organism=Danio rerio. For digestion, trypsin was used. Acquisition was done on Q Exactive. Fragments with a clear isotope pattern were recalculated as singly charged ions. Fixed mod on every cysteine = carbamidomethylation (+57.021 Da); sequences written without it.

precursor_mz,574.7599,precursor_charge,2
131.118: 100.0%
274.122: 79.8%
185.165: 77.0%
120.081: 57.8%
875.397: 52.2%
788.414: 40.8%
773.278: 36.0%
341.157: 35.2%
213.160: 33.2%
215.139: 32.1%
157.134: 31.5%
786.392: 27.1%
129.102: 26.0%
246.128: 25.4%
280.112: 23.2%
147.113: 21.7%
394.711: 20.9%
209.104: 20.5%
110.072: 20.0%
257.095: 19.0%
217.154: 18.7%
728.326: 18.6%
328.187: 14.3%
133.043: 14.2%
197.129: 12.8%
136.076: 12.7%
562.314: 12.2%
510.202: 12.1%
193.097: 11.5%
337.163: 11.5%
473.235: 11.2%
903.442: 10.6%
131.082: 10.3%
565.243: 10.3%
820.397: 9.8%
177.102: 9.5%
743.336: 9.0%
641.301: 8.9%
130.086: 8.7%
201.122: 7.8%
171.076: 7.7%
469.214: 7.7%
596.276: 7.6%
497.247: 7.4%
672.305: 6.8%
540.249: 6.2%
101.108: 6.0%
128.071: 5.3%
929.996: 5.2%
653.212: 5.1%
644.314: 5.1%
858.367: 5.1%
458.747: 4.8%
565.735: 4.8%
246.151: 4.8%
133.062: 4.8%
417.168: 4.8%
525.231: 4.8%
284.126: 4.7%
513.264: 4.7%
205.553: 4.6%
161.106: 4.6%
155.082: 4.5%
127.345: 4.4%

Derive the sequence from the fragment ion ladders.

In neutral form, the 2+ precursor at m/z 574.7599 has a mass of 1147.505 Da.

Beginning at water plus a proton (19.018), read the y ions from the C-terminus:
y1 133.062: +114.044 = N
y3 341.157: +208.095 = a gap (could be A + H, in either order)
y4 469.214: +128.057 = Q
y5 540.249: +71.035 = A
y6 641.301: +101.052 = T
y7 728.326: +87.025 = S
y8 875.397: +147.071 = F
Last y -> MH+ (whole peptide): 273.12 = a gap (could be C(+57.02) + L/I, or S + W, in either order)

These singly charged ions give only part of the sequence: [273.12]FSTAQ[208.095]N.

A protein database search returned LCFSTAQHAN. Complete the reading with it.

273.12 = LC[Carbamidomethyl] (calculated 273.115)
208.095 = HA (calculated 208.096)
Calculated mass 1147.508 Da; observed 1147.505 Da.

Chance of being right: 0.99
What each peak is:
y1+ 133.062
y3+ 341.157
y4+ 469.214
y5+ 540.249
y6+ 641.301
y7+ 728.326
y8+ 875.397
b2+ 274.122
y8-NH3+ 858.367
a2+ 246.128
internal AQH 337.163
immonium H 110.072
immonium F 120.081
immonium C(cam) 133.043